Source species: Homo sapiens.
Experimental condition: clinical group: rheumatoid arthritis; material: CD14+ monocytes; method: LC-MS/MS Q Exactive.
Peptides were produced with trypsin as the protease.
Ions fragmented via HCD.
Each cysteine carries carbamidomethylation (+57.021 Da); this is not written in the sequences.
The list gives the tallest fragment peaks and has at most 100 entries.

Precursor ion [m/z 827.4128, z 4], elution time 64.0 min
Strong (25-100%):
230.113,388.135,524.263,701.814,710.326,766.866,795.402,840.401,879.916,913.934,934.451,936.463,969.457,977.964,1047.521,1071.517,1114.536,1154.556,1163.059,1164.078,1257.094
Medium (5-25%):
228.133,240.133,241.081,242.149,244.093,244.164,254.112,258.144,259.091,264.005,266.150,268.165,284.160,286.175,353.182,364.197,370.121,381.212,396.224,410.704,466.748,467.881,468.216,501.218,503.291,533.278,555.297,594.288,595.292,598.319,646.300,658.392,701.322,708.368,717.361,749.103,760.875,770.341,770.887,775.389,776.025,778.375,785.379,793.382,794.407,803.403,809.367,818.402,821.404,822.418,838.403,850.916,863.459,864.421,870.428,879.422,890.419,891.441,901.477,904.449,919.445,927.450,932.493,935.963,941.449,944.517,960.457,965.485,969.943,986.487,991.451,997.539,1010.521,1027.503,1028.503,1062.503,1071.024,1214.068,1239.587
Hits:
  ALTQPSPVSTPSSVQFFLQEDDSADRKAER (confident, 99%)
Modifications: none
Formula: C142H224N40O51
Precursor mass error: +1.7 ppm
Explained intensity: 47%
Cleavages seen: 16 of 29
From protein: Anion exchange protein 2 (SLC4A2, P04920)
Residues: 139-168
Neutral mass: 3305.622 Da
Order not shown by the fragments: A1-T3, Q4-S6, P7-V8, S9-T10, E20-D21, S23-R26, K27-R30
Peaks accounted for: {"y4": 503.291, "y8": 932.493, "y8++": 466.748, "y9": 1047.521, "y9++": 524.263, "y11++": 646.300, "y12++": 710.326, "y13++": 766.866, "y14++": 840.401, "y15++": 913.934, "y16++": 977.964, "y17++": 1027.503, "y18++": 1071.024, "y19++": 1114.536, "y20++": 1163.059, "y22++": 1257.094, "y22+++": 838.403, "b3": 286.175, "b6": 598.319, "y12-H2O++": 701.322, "y12-NH3++": 701.814, "y16-NH3++": 969.457, "y18-NH3++": 1062.503, "y20-NH3++": 1154.556, "b3-H2O": 268.165, "b4-H2O": 396.224, "b9-H2O": 863.459, "b10-NH3": 965.485, "int VQ": 228.133, "int TQ": 230.113, "int LQ": 242.149, "int SPV-H2O": 266.150, "int SPV": 284.160, "int PSPV": 381.212}